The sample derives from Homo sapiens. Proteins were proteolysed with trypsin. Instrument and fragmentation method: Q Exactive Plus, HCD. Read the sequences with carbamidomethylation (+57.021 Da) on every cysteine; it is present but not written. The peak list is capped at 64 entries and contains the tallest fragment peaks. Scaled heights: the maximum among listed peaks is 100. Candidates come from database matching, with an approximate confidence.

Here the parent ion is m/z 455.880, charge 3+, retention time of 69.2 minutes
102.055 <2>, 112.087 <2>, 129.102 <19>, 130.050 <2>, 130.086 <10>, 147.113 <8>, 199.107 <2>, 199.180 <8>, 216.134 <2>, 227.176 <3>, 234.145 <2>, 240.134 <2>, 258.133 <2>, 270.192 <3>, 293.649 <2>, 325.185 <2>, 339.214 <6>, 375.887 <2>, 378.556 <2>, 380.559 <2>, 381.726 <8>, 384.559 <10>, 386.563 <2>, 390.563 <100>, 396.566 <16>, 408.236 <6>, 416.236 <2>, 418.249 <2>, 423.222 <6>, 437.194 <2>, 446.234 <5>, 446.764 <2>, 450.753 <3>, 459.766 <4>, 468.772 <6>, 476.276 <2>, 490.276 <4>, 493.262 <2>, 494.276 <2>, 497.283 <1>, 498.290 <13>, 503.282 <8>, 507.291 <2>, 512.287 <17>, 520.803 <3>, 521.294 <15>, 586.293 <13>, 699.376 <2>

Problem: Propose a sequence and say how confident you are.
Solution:
* RLS[Phospho]S[Phospho]LRASTSK - secure

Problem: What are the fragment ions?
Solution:
Imm-R-NH3	112.087
y1-H2O	129.102
y1-NH3	130.086
y1	147.113
y2-H2O	216.134
y2	234.145
b2	270.192
y6²⁺	325.185
b3-H3PO4	339.214
y7²⁺	381.726
y8-H3PO4²⁺	416.236
precursor-H3PO4³⁺	423.222
b3	437.194
y5	493.262

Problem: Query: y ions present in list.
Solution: y1, y2, y5, y6 and y7.